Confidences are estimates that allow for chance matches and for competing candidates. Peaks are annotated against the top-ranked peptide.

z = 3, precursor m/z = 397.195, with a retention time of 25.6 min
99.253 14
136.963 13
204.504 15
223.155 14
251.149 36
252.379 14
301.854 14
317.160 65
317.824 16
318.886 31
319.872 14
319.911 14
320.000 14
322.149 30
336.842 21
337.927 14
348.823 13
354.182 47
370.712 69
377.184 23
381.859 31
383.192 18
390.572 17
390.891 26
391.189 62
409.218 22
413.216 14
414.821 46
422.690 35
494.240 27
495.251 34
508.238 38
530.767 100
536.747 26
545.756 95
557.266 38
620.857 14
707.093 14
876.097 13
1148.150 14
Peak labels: y10++ 530.767, y6++ 317.160, y10+++ 354.182, b9++ 508.238, b5 557.266, y9++ 495.251, SHP internal 322.149, b10++ 536.747, y4 409.218
Putative IDs:
#1 (+42.01)-SAARESHPHGV (high, 99%)
Elemental formula: C49H76N18O17; Bonds covered: 6 of 10; Protein match: Small acidic protein (SMAP, O00193); Taxon: Homo sapiens

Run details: The sample was sourced from Homo sapiens. Sample conditions: material: peripheral blood mononuclear cells; clinical group: acute myeloid leukemia; extract: HLA-bound peptides (immunoprecipitation). A protease was not used on the sample before the peptides were measured. Fragmentation method: CID.